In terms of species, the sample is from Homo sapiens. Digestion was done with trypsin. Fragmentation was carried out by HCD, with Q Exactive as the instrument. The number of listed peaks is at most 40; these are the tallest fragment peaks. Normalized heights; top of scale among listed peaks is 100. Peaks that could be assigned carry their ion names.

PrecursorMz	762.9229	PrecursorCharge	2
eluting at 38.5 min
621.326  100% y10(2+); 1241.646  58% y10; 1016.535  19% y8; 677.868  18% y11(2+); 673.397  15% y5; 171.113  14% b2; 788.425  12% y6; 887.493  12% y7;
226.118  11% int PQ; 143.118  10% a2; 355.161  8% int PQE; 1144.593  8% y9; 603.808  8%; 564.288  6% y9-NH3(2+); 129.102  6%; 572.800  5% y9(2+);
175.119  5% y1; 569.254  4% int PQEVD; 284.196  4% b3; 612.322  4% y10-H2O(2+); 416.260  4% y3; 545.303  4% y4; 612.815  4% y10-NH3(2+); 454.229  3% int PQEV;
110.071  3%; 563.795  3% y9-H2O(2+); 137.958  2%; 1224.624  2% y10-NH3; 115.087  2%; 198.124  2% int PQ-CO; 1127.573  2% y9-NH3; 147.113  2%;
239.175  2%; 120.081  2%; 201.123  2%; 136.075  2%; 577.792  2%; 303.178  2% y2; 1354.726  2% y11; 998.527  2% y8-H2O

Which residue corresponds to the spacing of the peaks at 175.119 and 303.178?
The step is 128.059; glutamine (Q) has residue mass 128.059 and matches it.

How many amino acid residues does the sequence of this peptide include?
Residues: 13.

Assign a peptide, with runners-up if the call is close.
* GILPQEVDKEIQR (0.99)

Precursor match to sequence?
Calculated m/z: 762.9227; error: +0.3 ppm.